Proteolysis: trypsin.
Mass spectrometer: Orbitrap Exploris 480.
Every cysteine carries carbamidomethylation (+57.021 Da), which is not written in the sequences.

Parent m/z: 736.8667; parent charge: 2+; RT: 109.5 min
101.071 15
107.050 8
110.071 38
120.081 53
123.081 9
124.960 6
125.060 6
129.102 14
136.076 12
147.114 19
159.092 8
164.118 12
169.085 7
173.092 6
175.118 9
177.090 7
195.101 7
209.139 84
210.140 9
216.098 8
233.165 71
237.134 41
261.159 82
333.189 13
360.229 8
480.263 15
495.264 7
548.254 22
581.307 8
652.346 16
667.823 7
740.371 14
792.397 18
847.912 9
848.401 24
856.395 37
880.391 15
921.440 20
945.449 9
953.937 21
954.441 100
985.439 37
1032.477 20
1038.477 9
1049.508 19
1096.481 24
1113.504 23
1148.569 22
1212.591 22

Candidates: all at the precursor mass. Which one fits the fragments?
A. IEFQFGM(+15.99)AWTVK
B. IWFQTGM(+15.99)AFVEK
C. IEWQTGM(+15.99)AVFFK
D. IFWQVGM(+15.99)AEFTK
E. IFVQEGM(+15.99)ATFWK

Choice E, IFVQEGM(+15.99)ATFWK. The b and y ion matches total 1 for A, 3 for B, 2 for C, 3 for D and 11 for E.

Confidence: 0.99
Interpreted peaks: 147.11 -> y1, 333.19 -> y2, 480.26 -> y3, 581.31 -> y4, 652.35 -> y5, 856.40 -> y7, 985.44 -> y8, 1113.50 -> y9, 1212.59 -> y10, 261.16 -> b2, 360.23 -> b3, 129.10 -> y1-H2O, 1049.51 -> y9-CH4SO, 1096.48 -> y9-NH3, 548.25 -> y9-H2O²⁺, 1148.57 -> y10-CH4SO, 233.17 -> a2, 173.09 -> internal-AT, 101.07 -> imm Q, 120.08 -> imm F, 159.09 -> imm W